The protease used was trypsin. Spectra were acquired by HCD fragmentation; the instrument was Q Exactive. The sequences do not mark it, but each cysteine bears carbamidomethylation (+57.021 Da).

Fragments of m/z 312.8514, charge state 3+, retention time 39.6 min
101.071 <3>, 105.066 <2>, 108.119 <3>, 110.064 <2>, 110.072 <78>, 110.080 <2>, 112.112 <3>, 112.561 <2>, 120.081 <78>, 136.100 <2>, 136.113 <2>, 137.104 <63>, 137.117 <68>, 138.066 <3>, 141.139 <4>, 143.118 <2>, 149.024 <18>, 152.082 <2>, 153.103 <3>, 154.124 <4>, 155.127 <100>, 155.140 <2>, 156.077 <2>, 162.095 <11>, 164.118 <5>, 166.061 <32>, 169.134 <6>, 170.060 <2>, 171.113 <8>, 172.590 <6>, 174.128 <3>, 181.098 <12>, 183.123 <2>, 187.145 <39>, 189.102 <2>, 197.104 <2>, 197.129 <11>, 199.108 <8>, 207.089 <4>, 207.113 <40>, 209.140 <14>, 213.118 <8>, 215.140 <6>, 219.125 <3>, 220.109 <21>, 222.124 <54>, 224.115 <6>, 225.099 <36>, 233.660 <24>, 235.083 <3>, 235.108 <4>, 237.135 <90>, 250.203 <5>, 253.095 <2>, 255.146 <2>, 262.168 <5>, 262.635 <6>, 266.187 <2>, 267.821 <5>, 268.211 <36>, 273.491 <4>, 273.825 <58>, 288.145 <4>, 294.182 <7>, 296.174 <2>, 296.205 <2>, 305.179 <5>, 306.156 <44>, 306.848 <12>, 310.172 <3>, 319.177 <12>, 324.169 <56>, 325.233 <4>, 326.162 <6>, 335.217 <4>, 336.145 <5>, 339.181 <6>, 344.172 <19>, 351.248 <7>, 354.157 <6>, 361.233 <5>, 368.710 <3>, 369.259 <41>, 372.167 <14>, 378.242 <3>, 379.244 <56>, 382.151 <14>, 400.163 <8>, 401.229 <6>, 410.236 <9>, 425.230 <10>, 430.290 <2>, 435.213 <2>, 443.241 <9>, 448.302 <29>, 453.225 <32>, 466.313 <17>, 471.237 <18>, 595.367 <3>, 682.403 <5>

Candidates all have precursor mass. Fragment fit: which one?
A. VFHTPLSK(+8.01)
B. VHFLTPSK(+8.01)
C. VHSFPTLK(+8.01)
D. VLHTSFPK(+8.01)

The answer is C.

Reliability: 0.99
Fragment matches:
- 110.06: b2-H2O^2+
- 110.07: Imm-H
- 120.08: Imm-F
- 137.12: y1-H2O
- 155.13: y1
- 171.11: int PT-CO
- 181.10: int PT-H2O
- 187.15: int TL-CO
- 197.10: int HS-CO
- 197.13: int TL-H2O
- 199.11: int PT
- 207.09: int HS-H2O
- 207.11: int SF-CO
- 209.14: a2
- 215.14: int TL
- 219.13: b2-H2O
- 225.10: int HS
- 233.66: y4^2+
- 235.11: int SF
- 237.14: b2
- 250.20: y2-H2O
- 268.21: y2
- 296.17: a3
- 306.16: b3-H2O
- 306.85: parent-H2O^3+
- 324.17: b3
- 351.25: y3-H2O
- 354.16: int HSF-H2O
- 369.26: y3
- 372.17: int HSF
- 410.24: y7-H2O^2+
- 443.24: a4
- 448.30: y4-H2O
- 453.23: b4-H2O
- 466.31: y4
- 471.24: b4
- 595.37: y5-H2O
- 682.40: y6-H2O